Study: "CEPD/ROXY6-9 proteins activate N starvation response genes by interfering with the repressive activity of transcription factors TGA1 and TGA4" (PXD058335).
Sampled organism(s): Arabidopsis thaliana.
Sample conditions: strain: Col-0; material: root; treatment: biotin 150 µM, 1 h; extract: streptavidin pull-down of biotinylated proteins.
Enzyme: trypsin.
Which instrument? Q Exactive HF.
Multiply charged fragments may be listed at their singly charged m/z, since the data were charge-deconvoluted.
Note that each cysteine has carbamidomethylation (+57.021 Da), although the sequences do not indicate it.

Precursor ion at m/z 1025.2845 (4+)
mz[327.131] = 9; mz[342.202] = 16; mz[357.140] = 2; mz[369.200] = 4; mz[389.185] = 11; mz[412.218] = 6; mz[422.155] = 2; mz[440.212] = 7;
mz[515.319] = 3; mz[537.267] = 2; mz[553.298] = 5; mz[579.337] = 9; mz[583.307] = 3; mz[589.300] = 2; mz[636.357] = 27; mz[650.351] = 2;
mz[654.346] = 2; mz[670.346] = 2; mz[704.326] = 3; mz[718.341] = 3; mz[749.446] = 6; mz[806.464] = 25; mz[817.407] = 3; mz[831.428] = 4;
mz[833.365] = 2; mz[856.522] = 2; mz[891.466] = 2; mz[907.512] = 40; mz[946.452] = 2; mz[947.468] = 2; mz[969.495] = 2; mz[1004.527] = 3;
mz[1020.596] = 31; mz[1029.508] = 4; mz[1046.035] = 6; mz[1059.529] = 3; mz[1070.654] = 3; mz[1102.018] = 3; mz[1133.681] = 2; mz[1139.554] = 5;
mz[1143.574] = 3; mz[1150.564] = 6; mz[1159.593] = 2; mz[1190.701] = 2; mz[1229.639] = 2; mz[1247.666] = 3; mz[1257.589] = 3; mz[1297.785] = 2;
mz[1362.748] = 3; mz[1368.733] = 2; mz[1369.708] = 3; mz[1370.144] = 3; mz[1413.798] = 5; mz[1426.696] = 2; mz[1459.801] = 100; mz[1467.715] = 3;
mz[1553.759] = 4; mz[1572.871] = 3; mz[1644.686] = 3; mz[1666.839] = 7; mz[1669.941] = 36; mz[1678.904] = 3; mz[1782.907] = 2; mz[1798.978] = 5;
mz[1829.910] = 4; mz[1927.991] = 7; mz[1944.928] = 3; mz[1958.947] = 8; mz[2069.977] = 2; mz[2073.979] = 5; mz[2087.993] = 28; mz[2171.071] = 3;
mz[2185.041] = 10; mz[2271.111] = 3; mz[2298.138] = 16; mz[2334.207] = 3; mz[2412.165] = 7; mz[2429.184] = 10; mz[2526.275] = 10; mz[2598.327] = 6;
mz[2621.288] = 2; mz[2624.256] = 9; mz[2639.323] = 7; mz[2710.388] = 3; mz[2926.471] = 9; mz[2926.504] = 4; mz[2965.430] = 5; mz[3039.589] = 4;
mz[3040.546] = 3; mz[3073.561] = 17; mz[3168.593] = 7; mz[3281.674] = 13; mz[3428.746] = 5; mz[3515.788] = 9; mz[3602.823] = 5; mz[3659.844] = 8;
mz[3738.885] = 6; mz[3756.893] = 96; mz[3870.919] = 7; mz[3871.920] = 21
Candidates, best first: {"LLDPGSSFLELSQLAGHELYEEPLPS[Formyl]GGIITGIGPIHGR": "85%"}
Modified residues: formylation on S26 | Elemental formula: C185H289N47O58 | Calculated monoisotopic mass: 4097.1110 Da | Precursor error: -0.5 ppm | Intensity explained: 73% | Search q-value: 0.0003 | Precursor neutral mass: 4097.109 Da | Order not shown by the fragments: S12-L14, A15-L19, S26-G27, P35-I36, H37-R39
Ion assignments: y15 = 1459.801, y36 = 3756.893, y9 = 907.512, y17 = 1669.941, y10 = 1020.596, y6 = 636.357, y8 = 806.464, y37 = 3871.920, b3 = 342.202, y31 = 3281.674, b23 = 2526.275, b22 = 2429.184, y5 = 579.337, y33 = 3515.788, internal-PS[Formyl]GG = 327.131, y35 = 3659.844, internal-PS[Formyl]GGI = 440.212, b22-NH3 = 2412.165, y30 = 3168.593, b32-NH3++ = 1666.839, y19 = 1927.991, b24 = 2639.323, y36-H2O = 3738.885, b21++ = 1150.564, y25 = 2598.327, y7 = 749.446, y20++ = 1046.035, y32 = 3428.746, y18 = 1798.978, y34 = 3602.823, b28 = 2965.430, internal-PS[Formyl]GGII = 553.298, y29 = 3039.589, y3 = 369.200, y28 = 2926.504, y16 = 1572.871, b13-H2O = 1369.708, b8 = 817.407, b6 = 583.307, y14 = 1362.748, b19++ = 1004.527, b20 = 2171.071, b10 = 1059.529, internal-DPGS = 357.140, y18-NH3++ = 891.466, y12 = 1190.701, b24-H2O = 2621.288, internal-PGSSFL = 589.300, y11 = 1133.681, b7 = 670.346, internal-YEE = 422.155, internal-PLPS[Formyl]GG = 537.267